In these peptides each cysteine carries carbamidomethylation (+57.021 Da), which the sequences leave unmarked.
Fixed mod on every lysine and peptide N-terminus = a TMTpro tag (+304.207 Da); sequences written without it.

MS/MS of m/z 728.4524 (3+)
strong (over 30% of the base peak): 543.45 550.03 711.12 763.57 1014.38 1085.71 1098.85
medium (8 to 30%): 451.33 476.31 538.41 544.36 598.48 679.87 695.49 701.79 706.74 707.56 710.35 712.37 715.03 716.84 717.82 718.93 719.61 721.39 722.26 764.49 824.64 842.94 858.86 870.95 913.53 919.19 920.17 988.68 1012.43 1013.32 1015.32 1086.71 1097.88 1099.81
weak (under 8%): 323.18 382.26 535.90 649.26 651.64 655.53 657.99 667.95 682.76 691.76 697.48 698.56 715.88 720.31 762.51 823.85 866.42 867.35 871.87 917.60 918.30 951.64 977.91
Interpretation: KTLFPPQPQSK
Chance of being right: 0.99
Runners-up: -
Elemental formula: C83[13C]21H170N18[15N]6O25 | Calculated mass: 2182.3296 Da | Protein: Zinc finger protein 609 (ZNF609, O15014) | Protein positions: 877-887 | Taxon: Homo sapiens | Order taken from the database: K1-L3, P6-Q7, P8-Q9
Peaks accounted for:
451.33 y1
538.41 y2
763.57 y4
988.68 y6
1085.71 y7
543.45 y7^2
951.64 b3
476.31 b3^2
1098.85 b4
550.03 b4^2
598.48 b5^2
711.12 b7^2
823.85 b9^2
867.35 b10^2
764.49 y4+i
1086.71 y7+i
1099.81 b4+i

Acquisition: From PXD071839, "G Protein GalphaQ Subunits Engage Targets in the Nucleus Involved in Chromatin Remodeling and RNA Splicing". This sample is of Homo sapiens origin. The sample: strain: HEK293A; material: cells; extract: streptavidin pulldown of biotinylated proteins; multiplexed conditions: Galphaq(Q209L)-TurboID, Galphaq(wild type)-TurboID, TurboID-CaaX control. Digest: trypsin. Tandem mass spectra were obtained on Orbitrap Fusion by means of CID fragmentation. MS2 resolution: low (0.5 m/z tolerance).